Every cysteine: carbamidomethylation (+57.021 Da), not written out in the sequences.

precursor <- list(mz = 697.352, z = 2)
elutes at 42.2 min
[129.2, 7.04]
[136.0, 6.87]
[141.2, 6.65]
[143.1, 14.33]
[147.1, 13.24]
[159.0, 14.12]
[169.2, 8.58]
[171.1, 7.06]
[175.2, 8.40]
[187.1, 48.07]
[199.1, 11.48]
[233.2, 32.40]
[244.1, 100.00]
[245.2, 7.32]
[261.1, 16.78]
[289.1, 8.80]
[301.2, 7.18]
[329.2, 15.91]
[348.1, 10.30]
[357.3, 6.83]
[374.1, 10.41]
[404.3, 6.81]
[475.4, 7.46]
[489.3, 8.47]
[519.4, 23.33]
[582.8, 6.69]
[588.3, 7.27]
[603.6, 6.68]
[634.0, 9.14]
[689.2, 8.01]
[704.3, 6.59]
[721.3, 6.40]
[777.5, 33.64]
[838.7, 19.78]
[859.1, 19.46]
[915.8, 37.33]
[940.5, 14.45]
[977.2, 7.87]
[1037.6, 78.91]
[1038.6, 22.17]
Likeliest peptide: DAGLPYSSQASVAK [firm]
Elemental formula: C60H96N16O22 | Theoretical neutral mass: 1392.6885 Da | Intensity explained: 60% | Cleavages seen: 9 of 13 | Protein match: Acyl-CoA dehydrogenase (MSMEG_0108, A0QNN6)
Matched peaks: y1-18 (129.2) | Y immonium (136.0) | y1 (147.1) | a2 (159.0) | b2-18 (169.2) | b2 (187.1) | b3 (244.1) | a4 (329.2) | b4 (357.3) | y4 (404.3) | y5 (475.4) | y10^2+ (519.4) | b7 (704.3) | y8 (777.5) | y9 (940.5) | y10 (1037.6) | y10 M+1 (1038.6)

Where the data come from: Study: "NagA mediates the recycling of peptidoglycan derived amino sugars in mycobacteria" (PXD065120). Source species: Mycolicibacterium smegmatis. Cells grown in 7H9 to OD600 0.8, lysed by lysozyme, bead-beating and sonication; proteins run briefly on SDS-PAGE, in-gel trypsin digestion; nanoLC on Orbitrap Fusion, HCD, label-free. Conditions of this sample: material: whole cells; medium: Middlebrook 7H9; time: mid-exponential phase (OD600 0.8); genotype: wild type. Protease for the digest: trypsin. Acquisition instrument: Orbitrap Fusion. Fragments were measured at unit resolution, so match them within 0.5 m/z.